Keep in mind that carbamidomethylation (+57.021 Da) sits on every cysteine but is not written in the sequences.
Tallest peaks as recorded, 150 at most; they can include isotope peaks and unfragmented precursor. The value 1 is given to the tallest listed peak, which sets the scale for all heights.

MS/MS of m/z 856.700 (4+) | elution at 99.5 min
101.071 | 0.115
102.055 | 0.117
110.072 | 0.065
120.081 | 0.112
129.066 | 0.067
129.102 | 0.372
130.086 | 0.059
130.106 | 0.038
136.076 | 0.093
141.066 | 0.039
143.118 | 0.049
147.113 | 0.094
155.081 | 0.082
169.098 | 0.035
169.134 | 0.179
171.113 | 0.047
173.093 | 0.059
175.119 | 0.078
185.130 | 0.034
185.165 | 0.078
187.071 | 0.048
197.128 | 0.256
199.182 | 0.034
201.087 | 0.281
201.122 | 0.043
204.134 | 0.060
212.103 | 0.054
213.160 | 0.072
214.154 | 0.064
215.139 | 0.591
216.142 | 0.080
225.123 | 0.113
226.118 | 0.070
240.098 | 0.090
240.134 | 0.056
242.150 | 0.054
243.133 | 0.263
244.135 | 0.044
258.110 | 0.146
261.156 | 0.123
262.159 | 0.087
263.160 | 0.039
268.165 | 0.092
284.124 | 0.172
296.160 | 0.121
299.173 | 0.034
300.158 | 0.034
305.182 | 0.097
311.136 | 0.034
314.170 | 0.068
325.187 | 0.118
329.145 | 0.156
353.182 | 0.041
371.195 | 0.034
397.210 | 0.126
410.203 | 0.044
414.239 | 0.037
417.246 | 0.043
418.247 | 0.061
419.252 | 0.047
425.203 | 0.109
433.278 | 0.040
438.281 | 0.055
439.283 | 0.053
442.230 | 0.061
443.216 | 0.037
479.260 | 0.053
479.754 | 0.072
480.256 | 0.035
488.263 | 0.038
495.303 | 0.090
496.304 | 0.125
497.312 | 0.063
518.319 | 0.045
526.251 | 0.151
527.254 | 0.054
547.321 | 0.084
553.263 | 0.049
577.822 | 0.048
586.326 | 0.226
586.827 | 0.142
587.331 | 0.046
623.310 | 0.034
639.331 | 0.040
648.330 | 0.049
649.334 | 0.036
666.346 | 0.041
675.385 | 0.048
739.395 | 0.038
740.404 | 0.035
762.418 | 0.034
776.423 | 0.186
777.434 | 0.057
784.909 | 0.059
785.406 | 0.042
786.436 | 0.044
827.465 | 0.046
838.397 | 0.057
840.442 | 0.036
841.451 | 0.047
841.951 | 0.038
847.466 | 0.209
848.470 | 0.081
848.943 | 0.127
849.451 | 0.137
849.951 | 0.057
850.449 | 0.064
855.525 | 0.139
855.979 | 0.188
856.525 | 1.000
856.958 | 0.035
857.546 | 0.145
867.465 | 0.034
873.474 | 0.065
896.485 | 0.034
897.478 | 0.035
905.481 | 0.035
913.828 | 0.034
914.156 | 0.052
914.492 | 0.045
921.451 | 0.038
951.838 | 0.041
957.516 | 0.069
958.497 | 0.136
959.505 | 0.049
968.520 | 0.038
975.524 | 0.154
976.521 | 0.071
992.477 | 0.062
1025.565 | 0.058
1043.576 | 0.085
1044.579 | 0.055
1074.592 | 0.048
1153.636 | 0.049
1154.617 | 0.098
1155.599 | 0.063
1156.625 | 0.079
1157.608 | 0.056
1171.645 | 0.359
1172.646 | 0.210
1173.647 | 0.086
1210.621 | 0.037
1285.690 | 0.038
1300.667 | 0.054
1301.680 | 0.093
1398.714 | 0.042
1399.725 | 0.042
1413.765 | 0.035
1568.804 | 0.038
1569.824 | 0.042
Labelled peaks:
147.113 → y1 +K
204.134 → y2 +G
305.182 → y3 +T
433.278 → y4 +K
547.321 → y5 +N
675.385 → y6 +Q
776.423 → y7 +T
847.466 → y8 +A
975.524 → y9 +Q
488.263 → y9++
1074.592 → y10 +V
1171.645 → y11 +P
586.326 → y11++
1413.765 → y13 +LE
848.943 → y16++ +PGE
905.481 → y17++ +L
913.828 → y26+++
243.133 → b2 +EL
314.170 → b3 +A
443.216 → b4 +E
129.102 → y1-H2O
130.086 → y1-NH3
957.516 → y9-H2O
958.497 → y9-NH3
479.260 → y9-H2O++
479.754 → y9-NH3++
1153.636 → y11-H2O
1154.617 → y11-NH3
840.442 → y16-NH3++
896.485 → y17-H2O++
225.123 → b2-H2O
296.160 → b3-H2O
425.203 → b4-H2O
553.263 → b5-H2O
666.346 → b6-H2O
102.055 → a1
215.139 → a2
143.118 → internal LG-CO
155.081 → internal PG
169.134 → internal PV-CO
171.113 → internal LG
173.093 → internal AT
185.130 → internal LA
187.071 → internal GE
197.128 → internal PV
201.087 → internal AE
201.122 → internal LS
214.154 → internal QL-CO
240.098 → internal EQ-H2O
242.150 → internal QL
258.110 → internal EQ
268.165 → internal LPG
284.124 → internal PGE
299.173 → internal QLG
300.158 → internal GEL
311.136 → internal AEQ-H2O
325.187 → internal PVQ
329.145 → internal AEQ
353.182 → internal EQL-H2O
371.195 → internal EQL
397.210 → internal LPGE
442.230 → internal LAEQ
526.251 → internal PGELE
101.071 → imm. Q
130.106 → y1-H2O iso1
216.142 → a2 iso1
244.135 → b2 iso1
480.256 → y9-NH3++ iso1
527.254 → internal PGELE iso1
586.827 → y11++ iso1
587.331 → y11++ iso2
848.470 → y8 iso1
849.451 → y16++ iso1
849.951 → y16++ iso2
850.449 → y16++ iso3
914.156 → y26+++ iso1
914.492 → y26+++ iso2
959.505 → y9-NH3 iso1
976.521 → y9 iso1
1172.646 → y11 iso1
1173.647 → y11 iso2
Assignment: ELAEQLGLSTGEKEKLPGELEPVQATQNKTGK as its M+1 isotope
Conf.: 90%
Modified residues: none; Calculated monoisotopic mass: 3421.7940 Da; Protein match: Eukaryotic translation initiation factor 3 subunit G (EIF3G, O75821); Residues: 181-212; Order not fixed by the main ion series: E1-L2, Q5-L6, G7-K15, P17-E19, L20-E21

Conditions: Taxonomy: Homo sapiens. Experimental condition: strain: ZR-75-1; material: cultured breast cancer cells; health: breast carcinoma cell line; method: label-free LC-MS/MS, Q Exactive. The proteins underwent trypsin digestion. The experiment used HCD for fragmentation.